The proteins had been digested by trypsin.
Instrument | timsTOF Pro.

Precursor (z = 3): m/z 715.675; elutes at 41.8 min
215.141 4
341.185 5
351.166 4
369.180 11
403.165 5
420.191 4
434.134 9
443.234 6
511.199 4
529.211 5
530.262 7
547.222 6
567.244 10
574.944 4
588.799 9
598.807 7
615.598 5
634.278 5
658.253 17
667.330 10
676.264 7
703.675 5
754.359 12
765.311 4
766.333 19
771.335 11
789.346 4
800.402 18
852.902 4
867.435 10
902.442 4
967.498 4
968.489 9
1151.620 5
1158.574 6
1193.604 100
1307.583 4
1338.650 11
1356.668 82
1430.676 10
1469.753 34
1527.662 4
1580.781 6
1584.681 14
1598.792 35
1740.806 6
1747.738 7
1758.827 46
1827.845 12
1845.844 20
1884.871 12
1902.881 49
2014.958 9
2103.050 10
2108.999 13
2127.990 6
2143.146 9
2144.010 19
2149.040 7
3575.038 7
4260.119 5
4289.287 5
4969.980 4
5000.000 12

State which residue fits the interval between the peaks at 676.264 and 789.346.
Subtraction gives 113.082, which matches the residue mass of leucine or isoleucine (L/I) (113.084).

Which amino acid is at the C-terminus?
It is arginine (R).

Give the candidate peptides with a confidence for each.
ELGSC(+57.02)EIYPQTLSHSPNGR
P(correct): 99%

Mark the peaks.
1193.604: y11 | 1356.668: y12 | 1902.881: y17 | 1758.827: y15 | 1598.792: y14 | 1469.753: y13 | 1845.844: y16 | 658.253: b6-H2O | 1827.845: y16-H2O | 754.359: y7 | 1884.871: y17-H2O | 771.335: b7-H2O | 369.180: b4-H2O | 1338.650: y12-H2O | 867.435: y8 | 667.330: y6 | 968.489: y9 | 434.134: int(GSC(+57.02)E) | 588.799: y11-NH3^2 | 676.264: b6 | 530.262: y5 | 547.222: b5 | 443.234: y4 | 1580.781: y14-H2O | 1740.806: y15-H2O | 403.165: int(C(+57.02)EI) | 529.211: b5-H2O | 215.141: a2 | 789.346: b7

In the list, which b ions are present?
b5, b6 and b7.

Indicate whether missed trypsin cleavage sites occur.
The peptide contains none.

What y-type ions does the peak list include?
y4, y5, y6, y7, y8, y9, y11, y12, y13, y14, y15, y16 and y17.